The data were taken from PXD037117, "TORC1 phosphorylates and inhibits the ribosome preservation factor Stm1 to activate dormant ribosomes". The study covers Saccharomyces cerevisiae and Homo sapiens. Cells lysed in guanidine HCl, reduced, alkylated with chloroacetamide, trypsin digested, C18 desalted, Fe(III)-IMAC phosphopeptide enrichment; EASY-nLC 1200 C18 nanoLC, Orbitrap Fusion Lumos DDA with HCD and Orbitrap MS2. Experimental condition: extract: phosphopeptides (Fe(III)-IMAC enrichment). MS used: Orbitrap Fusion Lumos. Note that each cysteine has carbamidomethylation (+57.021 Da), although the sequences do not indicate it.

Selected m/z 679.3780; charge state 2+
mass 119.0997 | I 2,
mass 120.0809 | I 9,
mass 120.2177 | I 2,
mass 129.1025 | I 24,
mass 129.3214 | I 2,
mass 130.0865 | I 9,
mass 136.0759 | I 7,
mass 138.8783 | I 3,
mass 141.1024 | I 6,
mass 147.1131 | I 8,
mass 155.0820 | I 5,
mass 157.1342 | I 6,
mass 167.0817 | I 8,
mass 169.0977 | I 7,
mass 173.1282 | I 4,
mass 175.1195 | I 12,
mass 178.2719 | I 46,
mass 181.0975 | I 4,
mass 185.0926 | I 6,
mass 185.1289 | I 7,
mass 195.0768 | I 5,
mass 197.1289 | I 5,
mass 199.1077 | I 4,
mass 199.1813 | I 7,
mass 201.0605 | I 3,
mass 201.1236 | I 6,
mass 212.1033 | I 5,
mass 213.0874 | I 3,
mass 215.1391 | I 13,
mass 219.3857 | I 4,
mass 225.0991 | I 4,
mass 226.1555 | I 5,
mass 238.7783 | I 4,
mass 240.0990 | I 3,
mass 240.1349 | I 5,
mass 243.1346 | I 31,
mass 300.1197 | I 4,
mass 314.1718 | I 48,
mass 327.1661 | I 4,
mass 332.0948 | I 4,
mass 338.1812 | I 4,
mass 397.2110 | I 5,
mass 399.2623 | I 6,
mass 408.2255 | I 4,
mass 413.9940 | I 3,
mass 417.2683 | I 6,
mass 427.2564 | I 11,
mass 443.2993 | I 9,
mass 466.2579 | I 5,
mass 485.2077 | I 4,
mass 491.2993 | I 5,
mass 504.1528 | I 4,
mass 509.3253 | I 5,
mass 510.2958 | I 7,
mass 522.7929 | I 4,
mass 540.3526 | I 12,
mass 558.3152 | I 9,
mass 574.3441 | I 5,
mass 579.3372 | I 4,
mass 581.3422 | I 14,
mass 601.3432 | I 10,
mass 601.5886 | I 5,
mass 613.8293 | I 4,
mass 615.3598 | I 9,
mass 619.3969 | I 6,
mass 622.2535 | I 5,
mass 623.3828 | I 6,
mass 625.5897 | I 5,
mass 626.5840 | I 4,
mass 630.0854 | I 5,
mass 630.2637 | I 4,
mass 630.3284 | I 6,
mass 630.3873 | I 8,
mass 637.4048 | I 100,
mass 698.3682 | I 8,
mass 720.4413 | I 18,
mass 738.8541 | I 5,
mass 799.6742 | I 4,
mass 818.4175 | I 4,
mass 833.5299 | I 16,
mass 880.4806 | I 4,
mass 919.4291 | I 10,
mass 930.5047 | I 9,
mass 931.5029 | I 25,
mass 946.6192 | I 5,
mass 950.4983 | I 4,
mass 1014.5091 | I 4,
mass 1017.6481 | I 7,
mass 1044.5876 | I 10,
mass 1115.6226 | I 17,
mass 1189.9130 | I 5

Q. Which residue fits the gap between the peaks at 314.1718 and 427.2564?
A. A residue mass of 113.0841, that of leucine or isoleucine (L/I), matches the observed gap of 113.0846.

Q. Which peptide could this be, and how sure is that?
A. LEAIIT[Phospho]PPPAKK, high, 99%

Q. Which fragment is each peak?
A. 637.4048 y6; 314.1718 b3; 243.1346 b2; 931.5029 y8; 129.1025 y1-H2O; 1115.6226 y10; 833.5299 y8-H3PO4; 215.1391 a2; 427.2564 b4; 1044.5876 y9; 130.0865 y1-NH3; 558.3152 y10++; 443.2993 y4; 630.3873 p-H3PO4++; 147.1131 y1; 185.1289 internal AI; 1017.6481 y10-H3PO4; 169.0977 internal PA; 141.1024 internal PA-CO; 417.2683 y8-H3PO4++; 157.1342 internal AI-CO; 623.3828 b6-H3PO4; 399.2623 a4; 491.2993 internal PPPAK; 946.6192 y9-H3PO4; 509.3253 y10-H3PO4++; 466.2579 y8++; 613.8293 y11-H2O++; 522.7929 y9++

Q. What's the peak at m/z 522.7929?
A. The signal at m/z 522.7929 is annotated y9++: the last 9 residues (IITPPPAKK), charge 2+.

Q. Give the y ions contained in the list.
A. y1, y4, y6, y8, y9 and y10.

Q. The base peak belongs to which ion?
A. The annotation at m/z 637.4048 is y6, which stands for the last 6 residues (PPPAKK), charge 1+.

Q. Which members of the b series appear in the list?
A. b2, b3 and b4.